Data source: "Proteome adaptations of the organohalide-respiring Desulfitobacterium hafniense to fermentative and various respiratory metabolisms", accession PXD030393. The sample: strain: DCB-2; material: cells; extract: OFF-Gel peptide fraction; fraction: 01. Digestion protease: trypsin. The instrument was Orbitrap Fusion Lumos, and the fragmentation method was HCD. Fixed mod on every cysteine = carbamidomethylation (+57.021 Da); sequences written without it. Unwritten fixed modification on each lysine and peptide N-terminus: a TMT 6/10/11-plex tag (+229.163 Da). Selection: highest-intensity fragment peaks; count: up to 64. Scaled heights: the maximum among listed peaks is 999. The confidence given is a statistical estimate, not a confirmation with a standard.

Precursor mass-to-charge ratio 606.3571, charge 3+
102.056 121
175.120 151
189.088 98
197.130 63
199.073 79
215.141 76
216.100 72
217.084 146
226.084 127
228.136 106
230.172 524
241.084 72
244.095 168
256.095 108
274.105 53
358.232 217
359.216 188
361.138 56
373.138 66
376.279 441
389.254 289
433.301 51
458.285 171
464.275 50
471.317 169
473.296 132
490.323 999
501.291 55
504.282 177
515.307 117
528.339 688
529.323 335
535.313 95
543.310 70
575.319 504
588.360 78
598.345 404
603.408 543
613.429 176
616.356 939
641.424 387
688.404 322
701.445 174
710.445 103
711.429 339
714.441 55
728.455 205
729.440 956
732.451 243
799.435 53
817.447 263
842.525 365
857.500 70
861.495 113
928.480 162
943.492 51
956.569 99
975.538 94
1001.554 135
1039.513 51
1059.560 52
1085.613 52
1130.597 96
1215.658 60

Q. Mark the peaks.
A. 376.279 [y(1)] | 490.323 [y(2)] | 603.408 [y(3)] | 732.451 [y(4)] | 861.495 [y(5)] | 975.538 [y(6)] | 359.216 [b(1)] | 458.285 [b(2)] | 529.323 [b(3)] | 616.356 [b(4)] | 729.440 [b(5)] | 842.525 [b(6)] | 956.569 [b(7)] | 1085.613 [b(8)] | 473.296 [y(2)-NH3] | 714.441 [y(4)-H2O] | 598.345 [b(4)-H2O] | 711.429 [b(5)-H2O] | 588.360 [a(4)] | 701.445 [a(5)] | 216.100 [internal NE-CO] | 226.084 [internal NE-H2O] | 228.136 [internal LN] | 244.095 [internal NE] | 373.138 [internal NEQ[Deamidated]] | 102.056 [immonium E] | 230.172 [cleaved tag]

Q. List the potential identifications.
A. EVASLLNEQ[Deamidated]INK [99%]